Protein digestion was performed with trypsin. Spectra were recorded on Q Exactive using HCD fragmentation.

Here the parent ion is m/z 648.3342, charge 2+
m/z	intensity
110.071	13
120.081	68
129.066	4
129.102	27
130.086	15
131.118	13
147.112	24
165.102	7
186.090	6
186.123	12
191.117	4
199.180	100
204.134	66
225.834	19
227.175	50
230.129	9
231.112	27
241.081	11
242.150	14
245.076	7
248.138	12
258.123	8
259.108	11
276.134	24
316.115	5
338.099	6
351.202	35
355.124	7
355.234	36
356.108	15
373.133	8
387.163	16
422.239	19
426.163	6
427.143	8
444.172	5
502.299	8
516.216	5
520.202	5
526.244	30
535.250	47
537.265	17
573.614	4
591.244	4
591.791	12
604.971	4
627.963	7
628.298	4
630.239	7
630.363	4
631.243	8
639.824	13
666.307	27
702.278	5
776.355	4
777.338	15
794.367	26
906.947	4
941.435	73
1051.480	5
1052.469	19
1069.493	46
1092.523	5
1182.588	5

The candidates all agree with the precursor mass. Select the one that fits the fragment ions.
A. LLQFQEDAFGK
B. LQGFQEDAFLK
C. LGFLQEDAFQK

The answer is LLQFQEDAFGK, option A. Totals of matched b and y ions: 15 for A, 4 for B and 4 for C.

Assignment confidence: 99%
Peak assignments:
m/z 120.081: imm(F)
m/z 129.102: y1-H2O
m/z 130.086: y1-NH3
m/z 147.112: y1
m/z 186.123: y2-H2O
m/z 199.180: a2
m/z 204.134: y2
m/z 227.175: b2
m/z 242.150: internal LQ
m/z 245.076: internal ED
m/z 248.138: internal QF-CO
m/z 276.134: internal QF
m/z 316.115: internal EDA
m/z 351.202: y3
m/z 355.124: internal QED-H2O
m/z 355.234: b3
m/z 373.133: internal QED
m/z 422.239: y4
m/z 444.172: internal QEDA
m/z 502.299: b4
m/z 520.202: internal FQED
m/z 526.244: y9-H2O²⁺
m/z 535.250: y9²⁺
m/z 537.265: y5
m/z 591.791: y10²⁺
m/z 630.363: b5
m/z 639.824: precursor-NH3²⁺
m/z 666.307: y6
m/z 776.355: y7-H2O
m/z 777.338: y7-NH3
m/z 794.367: y7
m/z 941.435: y8
m/z 1051.480: y9-H2O
m/z 1052.469: y9-NH3
m/z 1069.493: y9